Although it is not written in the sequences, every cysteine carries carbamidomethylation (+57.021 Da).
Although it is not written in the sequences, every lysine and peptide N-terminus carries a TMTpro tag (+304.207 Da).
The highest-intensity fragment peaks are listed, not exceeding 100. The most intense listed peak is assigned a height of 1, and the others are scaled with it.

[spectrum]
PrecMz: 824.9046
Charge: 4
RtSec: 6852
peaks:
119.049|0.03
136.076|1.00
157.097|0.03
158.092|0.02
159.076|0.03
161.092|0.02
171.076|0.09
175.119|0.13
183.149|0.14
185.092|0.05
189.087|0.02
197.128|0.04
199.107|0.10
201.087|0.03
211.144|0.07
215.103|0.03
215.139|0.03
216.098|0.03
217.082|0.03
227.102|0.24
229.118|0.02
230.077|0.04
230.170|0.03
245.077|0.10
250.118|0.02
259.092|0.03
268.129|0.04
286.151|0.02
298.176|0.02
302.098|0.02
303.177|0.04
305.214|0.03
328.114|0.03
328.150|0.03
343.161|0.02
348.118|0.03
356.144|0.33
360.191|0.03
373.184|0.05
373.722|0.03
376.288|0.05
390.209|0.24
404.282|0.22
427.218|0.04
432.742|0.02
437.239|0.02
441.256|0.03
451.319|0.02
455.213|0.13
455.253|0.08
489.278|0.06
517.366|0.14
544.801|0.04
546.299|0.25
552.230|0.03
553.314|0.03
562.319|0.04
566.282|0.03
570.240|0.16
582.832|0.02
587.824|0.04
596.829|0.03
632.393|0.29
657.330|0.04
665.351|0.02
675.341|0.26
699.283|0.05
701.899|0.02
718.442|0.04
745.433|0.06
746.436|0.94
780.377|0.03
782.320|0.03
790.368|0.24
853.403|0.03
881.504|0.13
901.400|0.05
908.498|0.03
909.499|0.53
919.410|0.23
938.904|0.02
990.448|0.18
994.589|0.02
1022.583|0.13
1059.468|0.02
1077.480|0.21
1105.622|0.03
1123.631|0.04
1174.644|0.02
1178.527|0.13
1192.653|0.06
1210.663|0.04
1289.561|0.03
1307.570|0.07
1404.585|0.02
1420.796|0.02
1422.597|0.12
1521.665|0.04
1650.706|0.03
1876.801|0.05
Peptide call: VLDNYLTSPLPEEVDETSAEDEGVSQR, near certain, 99%
Explained intensity: 90%
From protein: Chloride intracellular channel protein 1 (CLIC1, O00299)
Location: 139-165
Order not shown by the fragments: P9-L10, P11-E12
Ions assigned:
  136.076 Imm-Y
  746.436 b4
  909.499 b5
  356.144 int PEE
  632.393 b3
  675.341 y6
  546.299 y5
  790.368 y7
  390.209 y3
  227.102 int PE
  919.410 y8
  404.282 b1
  1077.480 y10
  990.448 y9
  570.240 int PEEVD
  517.366 b2
  183.149 int PL-CO
  175.119 y1
  1022.583 b6
  1178.527 y11
  455.213 int PEEV
  881.504 a5
  1422.597 y13
  199.107 int PE-CO
  245.077 int DE
  171.076 int TS-H2O
  1307.570 y12
  211.144 int PL
  489.278 y4
  1192.653 b8-H2O
  185.092 int SP
  1876.801 y17
  373.184 y3-NH3
  901.400 y8-H2O
  699.283 int PEEVDE
  376.288 a1
  1521.665 y14
  718.442 a4
  303.177 y2
  230.077 int DN
  1123.631 b7
  197.128 int LT-H2O
  657.330 y6-H2O
  1210.663 b8
  157.097 int GV
  1289.561 y12-H2O
  566.282 int PLPEE
  217.082 int DE-CO
  1105.622 b7-H2O
  216.098 int SQ
  1650.706 y15
  215.139 int LT
  215.103 int VD
  159.076 int SA
  201.087 int AE
  259.092 int EE
  305.214 intact tag
  229.118 int LD
  1404.585 y13-H2O
  298.176 int SPL
  286.151 y2-NH3
  343.161 int LDN
  665.351 int PLPEEV
  1059.468 y10-H2O
  1420.796 b10
  158.092 y1-NH3
  189.087 int TS
  437.239 int PLPE
  994.589 a6
  302.098 int DEG
  938.904 y17^2
  161.092 int TS-CO

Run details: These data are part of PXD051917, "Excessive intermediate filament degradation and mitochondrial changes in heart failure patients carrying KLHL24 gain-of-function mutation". Material from Homo sapiens was analysed. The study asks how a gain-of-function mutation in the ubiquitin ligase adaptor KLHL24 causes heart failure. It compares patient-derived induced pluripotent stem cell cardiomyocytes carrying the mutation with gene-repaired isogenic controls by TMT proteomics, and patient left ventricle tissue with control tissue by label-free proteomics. The proteins underwent trypsin digestion. Data were collected with HCD fragmentation on Orbitrap Exploris 480.